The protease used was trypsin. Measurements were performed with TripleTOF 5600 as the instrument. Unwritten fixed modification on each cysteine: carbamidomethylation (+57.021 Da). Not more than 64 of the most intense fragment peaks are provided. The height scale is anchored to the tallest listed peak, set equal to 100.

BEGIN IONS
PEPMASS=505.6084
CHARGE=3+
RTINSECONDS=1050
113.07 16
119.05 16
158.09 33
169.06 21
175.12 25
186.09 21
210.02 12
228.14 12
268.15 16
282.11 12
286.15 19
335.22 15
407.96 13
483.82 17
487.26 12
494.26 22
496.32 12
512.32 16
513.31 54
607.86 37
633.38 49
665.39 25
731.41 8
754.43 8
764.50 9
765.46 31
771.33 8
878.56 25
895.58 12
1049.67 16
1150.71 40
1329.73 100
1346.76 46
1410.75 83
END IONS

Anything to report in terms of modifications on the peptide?
Yes: oxidation on M5.

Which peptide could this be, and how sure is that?
NADTM(+15.99)AILRPLQR (prob. 0.99)

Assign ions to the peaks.
1329.73 y11 | 513.31 y4 | 1150.71 y10-64 | 607.86 y10(2+) | 158.09 a2 | 765.46 y6-17 | 175.12 y1 | 878.56 y7-17 | 186.09 b2 | 169.06 b2-17 | 286.15 y2-17 | 483.82 y8(2+) | 1049.67 y9-64 | 335.22 y5(2+) | 895.58 y7